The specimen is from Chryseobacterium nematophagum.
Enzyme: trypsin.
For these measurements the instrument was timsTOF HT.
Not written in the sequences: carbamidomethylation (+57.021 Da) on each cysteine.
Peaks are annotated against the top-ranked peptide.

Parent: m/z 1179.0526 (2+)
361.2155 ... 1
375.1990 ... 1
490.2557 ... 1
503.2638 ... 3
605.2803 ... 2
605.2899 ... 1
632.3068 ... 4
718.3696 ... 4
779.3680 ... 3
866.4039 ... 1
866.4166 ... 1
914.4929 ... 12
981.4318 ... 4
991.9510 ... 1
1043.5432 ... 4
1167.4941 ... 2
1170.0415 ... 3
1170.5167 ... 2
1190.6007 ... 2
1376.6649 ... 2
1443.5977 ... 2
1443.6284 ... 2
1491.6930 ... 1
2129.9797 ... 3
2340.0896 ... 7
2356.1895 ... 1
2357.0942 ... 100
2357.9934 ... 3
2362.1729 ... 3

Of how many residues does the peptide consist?
A total of 20 residues.

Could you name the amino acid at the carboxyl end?
Arginine (R)

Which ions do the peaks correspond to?
y3 +SVR at 361.2155, y4 +E at 490.2557, y5 +D at 605.2899, y6 +L at 718.3696, y8 +PV at 914.4929, y9 +E at 1043.5432, y10 +F at 1190.6007, y12 +GE at 1376.6649, y13 +D at 1491.6930, y17++ at 991.9510, y18 +F at 2129.9797, b3 +INF at 375.1990, b4 +Q at 503.2638, b5 +E at 632.3068, b6 +F at 779.3680, b7 +S at 866.4039, b8 +D at 981.4318, b10 +GE at 1167.4941, b12 +FE at 1443.5977, parent-H2O++ at 1170.0415, parent-NH3++ at 1170.5167, parent at 2357.0942

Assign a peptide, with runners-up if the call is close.
INFQEFSDGEFEPVLDESVR
Reliability: 0.99
Alternative assignments: none in contention

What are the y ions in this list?
y3, y4, y5, y6, y8, y9, y10, y12, y13, y17 and y18.

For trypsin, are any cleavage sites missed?
None.